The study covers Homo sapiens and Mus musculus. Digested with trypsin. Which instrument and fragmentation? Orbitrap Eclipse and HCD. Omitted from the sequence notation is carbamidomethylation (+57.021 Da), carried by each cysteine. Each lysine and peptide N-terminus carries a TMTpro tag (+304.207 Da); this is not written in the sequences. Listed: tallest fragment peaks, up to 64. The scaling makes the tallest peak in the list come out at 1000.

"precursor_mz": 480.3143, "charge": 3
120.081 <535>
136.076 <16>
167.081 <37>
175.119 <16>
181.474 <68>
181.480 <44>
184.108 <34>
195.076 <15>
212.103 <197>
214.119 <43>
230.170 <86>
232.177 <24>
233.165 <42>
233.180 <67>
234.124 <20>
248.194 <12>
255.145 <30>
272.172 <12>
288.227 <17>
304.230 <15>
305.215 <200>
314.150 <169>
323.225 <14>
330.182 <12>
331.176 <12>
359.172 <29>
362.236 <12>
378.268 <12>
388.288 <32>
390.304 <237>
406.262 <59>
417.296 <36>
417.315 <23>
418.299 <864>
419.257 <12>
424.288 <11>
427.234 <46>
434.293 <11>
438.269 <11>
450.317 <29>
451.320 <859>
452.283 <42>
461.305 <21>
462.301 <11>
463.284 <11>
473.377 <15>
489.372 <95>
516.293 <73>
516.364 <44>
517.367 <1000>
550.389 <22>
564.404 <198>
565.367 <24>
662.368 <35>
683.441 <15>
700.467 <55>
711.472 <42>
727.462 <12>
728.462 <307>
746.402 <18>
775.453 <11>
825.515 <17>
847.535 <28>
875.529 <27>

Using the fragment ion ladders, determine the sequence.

The neutral mass of the precursor (m/z 480.3143, 3+) is 1437.921 Da.

Reading the y ions from the C-terminus, with water plus a proton (19.018) as the start:
y1 451.320: +432.302 = K(+304.21)
y2 564.404: +113.084 = L/I
y3 711.472: +147.068 = F
y4 825.515: +114.043 = N
Delta (MH+ - last y): 613.41 = an open gap

b-ion series, N-terminus onward, starting at 1.007 (a proton):
b1 418.299: +417.292 = L/I with the terminal +304.21
b2 517.367: +99.068 = V
b4 728.462: +211.095 = possibly N + P (order not shown)
b5 875.529: +147.067 = F
End of the b ladder to MH+ - H2O: 545.39 = possibly K(+304.21) + L/I (order not shown)

The complement of y 825.515 lies 97.05 from b 517.367: P

We match the spectrum to IVPNFIK, calculated mass 1437.920 Da. Telling L from I takes more than these masses.

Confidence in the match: 99%
Fragment assignments: y(1)+ at 451.320; y(2)+ at 564.404; y(3)+ at 711.472; y(4)+ at 825.515; b(1)+ at 418.299; b(2)+ at 517.367; b(4)+ at 728.462; b(5)+ at 875.529; y(1)-NH3+ at 434.293; a(1)+ at 390.304; a(2)+ at 489.372; a(4)+ at 700.467; a(5)+ at 847.535; internal-PN-CO at 184.108; internal-PN at 212.103; internal-PNF at 359.172; F immonium at 120.081; cleaved tag at 305.215